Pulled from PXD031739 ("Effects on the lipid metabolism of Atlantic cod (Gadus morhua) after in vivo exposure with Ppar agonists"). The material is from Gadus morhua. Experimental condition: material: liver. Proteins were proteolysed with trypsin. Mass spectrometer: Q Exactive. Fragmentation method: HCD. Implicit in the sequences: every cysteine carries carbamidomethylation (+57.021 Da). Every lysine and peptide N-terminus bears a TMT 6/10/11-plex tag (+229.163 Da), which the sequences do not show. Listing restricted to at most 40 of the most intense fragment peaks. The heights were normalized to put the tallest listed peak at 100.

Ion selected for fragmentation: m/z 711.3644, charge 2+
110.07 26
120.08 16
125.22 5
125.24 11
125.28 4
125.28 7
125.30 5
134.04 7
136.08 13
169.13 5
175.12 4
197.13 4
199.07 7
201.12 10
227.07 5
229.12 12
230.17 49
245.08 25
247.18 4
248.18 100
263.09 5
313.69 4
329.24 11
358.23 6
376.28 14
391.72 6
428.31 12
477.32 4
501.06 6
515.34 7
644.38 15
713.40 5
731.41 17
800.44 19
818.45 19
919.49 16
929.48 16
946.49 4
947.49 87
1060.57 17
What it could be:
  VVSESSEIVED | 0.99
Modified residues: only the fixed ones
Molecular formula: C57[13C]4H101N12[15N]O25
Backbone bonds with an ion: 10 of 10
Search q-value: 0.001
From protein: Keratin 8 (A0A8C4YSX2)
Observed mass: 1420.714 Da
Residues the ladder does not order: none
Annotated peaks:
947.49  b(7)
230.17  intact tag
245.08  y(2)-H2O
800.44  b(6)-H2O
818.45  b(6)
1060.57  b(8)
731.41  b(5)
919.49  a(7)
929.48  b(7)-H2O
644.38  b(4)
229.12  VE internal
428.31  b(2)
329.24  b(1)
201.12  VE-CO internal
515.34  b(3)
134.04  y(1)
713.40  b(5)-H2O
263.09  y(2)